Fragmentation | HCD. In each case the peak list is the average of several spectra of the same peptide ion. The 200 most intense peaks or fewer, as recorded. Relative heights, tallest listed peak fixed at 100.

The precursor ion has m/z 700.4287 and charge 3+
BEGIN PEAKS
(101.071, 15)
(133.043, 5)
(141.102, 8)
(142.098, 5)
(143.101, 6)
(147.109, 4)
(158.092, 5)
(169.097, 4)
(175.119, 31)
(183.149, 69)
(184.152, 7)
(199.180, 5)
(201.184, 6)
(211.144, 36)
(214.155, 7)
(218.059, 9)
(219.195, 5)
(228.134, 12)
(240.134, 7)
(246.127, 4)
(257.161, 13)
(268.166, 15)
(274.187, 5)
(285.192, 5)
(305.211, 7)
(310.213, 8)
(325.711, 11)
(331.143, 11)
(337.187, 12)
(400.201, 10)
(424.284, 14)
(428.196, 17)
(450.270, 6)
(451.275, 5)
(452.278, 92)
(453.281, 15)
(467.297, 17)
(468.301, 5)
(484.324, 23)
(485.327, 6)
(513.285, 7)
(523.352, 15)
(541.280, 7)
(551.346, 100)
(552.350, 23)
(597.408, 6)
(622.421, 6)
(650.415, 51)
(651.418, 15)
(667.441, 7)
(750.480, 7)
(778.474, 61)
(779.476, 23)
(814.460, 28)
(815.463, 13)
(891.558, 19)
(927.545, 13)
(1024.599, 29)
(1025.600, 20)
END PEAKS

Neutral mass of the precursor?
Computed: 2098.264 Da. Method: (m/z − 1.00728) × 3.

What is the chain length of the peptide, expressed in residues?
Length: 16 residues.

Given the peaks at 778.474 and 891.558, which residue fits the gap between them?
Gap: 113.084 | Match: leucine or isoleucine (L/I) | Residue mass: 113.084

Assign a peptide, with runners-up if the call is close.
(itraq8)-FVVQLLAPLGC(cam)LPIVR
Confidence in the match: 99%

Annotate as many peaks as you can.
m/z 101.071: imm(Q)
m/z 133.043: imm(C(cam))
m/z 141.102: int. AP-28
m/z 158.092: y_1-17
m/z 169.097: int. AP
m/z 175.119: y_1
m/z 183.149: int. PL-28
m/z 184.152: int. PL-28 isotope
m/z 211.144: int. PL
m/z 218.059: int. GC(cam)
m/z 228.134: int. VQ
m/z 257.161: y_2-17
m/z 268.166: int. PLG
m/z 274.187: y_2
m/z 305.211: cleaved tag
m/z 310.213: int. PIV
m/z 331.143: int. LGC(cam)
m/z 424.284: a_1
m/z 428.196: int. PLGC(cam)
m/z 452.278: b_1
m/z 453.281: b_1 isotope
m/z 467.297: y_4-17
m/z 468.301: y_4-17 isotope
m/z 484.324: y_4
m/z 485.327: y_4 isotope
m/z 523.352: a_2
m/z 541.280: int. PLGC(cam)L
m/z 551.346: b_2
m/z 552.350: b_2 isotope
m/z 597.408: y_5
m/z 622.421: a_3
m/z 650.415: b_3
m/z 651.418: b_3 isotope
m/z 750.480: a_4
m/z 778.474: b_4
m/z 779.476: b_4 isotope
m/z 814.460: y_7
m/z 815.463: y_7 isotope
m/z 891.558: b_5
m/z 927.545: y_8
m/z 1024.599: y_9
m/z 1025.600: y_9 isotope

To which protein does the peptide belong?
GDSL esterase/lipase ESM1 (ESM1, Q9LJG3), residues 205 to 220.

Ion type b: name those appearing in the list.
b1, b2, b3, b4 and b5.

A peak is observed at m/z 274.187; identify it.
Ion: y_2. m/z: 274.187. Corresponds to the last 2 residues (VR), charge 1+.

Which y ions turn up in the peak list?
y1, y2, y4, y5, y7, y8 and y9.